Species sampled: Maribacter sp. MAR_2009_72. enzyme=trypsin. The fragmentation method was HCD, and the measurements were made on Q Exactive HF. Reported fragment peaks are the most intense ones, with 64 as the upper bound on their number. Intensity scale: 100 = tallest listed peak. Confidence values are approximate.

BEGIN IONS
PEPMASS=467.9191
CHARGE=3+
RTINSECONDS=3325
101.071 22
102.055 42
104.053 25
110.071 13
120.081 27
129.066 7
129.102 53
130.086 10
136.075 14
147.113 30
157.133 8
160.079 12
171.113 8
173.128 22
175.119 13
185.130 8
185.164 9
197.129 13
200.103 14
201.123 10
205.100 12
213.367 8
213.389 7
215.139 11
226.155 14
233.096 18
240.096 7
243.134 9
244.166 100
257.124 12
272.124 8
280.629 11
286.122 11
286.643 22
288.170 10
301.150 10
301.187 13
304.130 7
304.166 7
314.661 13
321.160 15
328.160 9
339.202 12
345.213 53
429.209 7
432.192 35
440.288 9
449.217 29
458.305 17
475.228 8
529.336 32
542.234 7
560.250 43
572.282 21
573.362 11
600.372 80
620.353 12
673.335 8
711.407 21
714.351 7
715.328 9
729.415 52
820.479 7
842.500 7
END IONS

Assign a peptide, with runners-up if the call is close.
MTAQQLEAAITPK
Match probability: 0.99

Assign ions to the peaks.
mz,ion
101.07,imm. Q
102.06,imm. E
104.05,imm. M
129.10,y1-18
130.09,y1-17
147.11,y1
157.13,internal AI-28
185.13,internal AI
197.13,internal IT-18
200.10,internal AQ
205.10,a2
215.14,internal IT
226.16,y2-18
233.10,b2
243.13,internal LE
244.17,y2
257.12,internal QQ
272.12,internal EAA
286.12,b3-18
301.15,internal TAQ
304.13,b3
328.16,internal AQQ
345.21,y3
429.21,internal TAQQ
432.19,b4
440.29,y4-18
529.34,y5
542.23,b5-18
560.25,b5
600.37,y6
673.34,b6
711.41,y7-18
729.42,y7
842.50,y8